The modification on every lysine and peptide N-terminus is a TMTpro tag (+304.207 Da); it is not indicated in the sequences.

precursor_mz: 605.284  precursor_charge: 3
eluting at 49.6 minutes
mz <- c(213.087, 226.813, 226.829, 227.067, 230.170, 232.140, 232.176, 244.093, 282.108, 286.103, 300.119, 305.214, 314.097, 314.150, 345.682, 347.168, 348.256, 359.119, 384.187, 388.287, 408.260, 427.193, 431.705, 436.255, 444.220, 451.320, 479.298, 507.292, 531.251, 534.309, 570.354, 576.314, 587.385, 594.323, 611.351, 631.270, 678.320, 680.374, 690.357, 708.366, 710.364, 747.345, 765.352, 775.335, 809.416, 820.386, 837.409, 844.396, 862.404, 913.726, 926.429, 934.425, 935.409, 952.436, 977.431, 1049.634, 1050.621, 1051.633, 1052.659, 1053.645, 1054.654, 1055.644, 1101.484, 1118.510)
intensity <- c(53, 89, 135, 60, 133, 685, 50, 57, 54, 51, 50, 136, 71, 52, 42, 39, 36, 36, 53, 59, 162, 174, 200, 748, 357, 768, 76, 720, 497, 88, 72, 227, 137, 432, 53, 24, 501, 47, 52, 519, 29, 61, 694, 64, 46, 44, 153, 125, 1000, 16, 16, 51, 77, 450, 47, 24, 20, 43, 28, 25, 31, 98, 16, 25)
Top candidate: MASNEDPSFSPDGR, 0.99
Modifications: only the fixed ones
Formula: C69[13C]7H117N19[15N]2O28S
Intensity explained: 78%
Backbone bonds with an ion: 12 of 13
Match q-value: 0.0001
Taxon: Bdellovibrio bacteriovorus
Ions assigned: 213.087 is internal DP; 232.140 is y2; 244.093 is internal NE; 282.108 is internal DPS-H2O; 300.119 is internal DPS; 305.214 is tag ion; 347.168 is y3; 359.119 is internal NED; 408.260 is a1; 427.193 is y4-NH3; 431.705 is y8++; 436.255 is b1; 444.220 is y4; 479.298 is a2; 507.292 is b2; 531.251 is y5; 576.314 is b3-H2O; 594.323 is b3; 631.270 is internal PSFSPD; 678.320 is y6; 680.374 is a4; 690.357 is b4-H2O; 708.366 is b4; 747.345 is y7-H2O; 765.352 is y7; 809.416 is a5; 820.386 is b5-NH3; 837.409 is b5; 844.396 is y8-H2O; 862.404 is y8; 934.425 is b6-H2O; 935.409 is b6-NH3; 952.436 is b6; 977.431 is y9; 1118.510 is b8-H2O

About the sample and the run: The biological material was derived from Bdellovibrio bacteriovorus HD100. Sample details: strain: HD100 and K-12 MG1655; material: cell pellet; genotype: wild type; medium: Ca/HEPES buffer. Protease for the digest: trypsin. The mass spectrometer was Orbitrap Fusion Lumos.